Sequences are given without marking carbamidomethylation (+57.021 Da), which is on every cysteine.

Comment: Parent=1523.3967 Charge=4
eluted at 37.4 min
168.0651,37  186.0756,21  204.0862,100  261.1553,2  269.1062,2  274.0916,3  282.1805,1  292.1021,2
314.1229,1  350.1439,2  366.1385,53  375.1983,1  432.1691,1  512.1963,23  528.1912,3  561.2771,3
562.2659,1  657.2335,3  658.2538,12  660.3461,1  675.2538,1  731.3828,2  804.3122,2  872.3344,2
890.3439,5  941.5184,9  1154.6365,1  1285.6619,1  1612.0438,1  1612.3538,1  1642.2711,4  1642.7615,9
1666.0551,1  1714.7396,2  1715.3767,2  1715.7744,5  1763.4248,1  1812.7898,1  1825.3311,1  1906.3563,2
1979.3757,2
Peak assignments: none
Putative IDs: not identified
Neutral mass: 6089.558 Da

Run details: The proteins had been digested by trypsin. The technique used to fragment the peptides was HCD.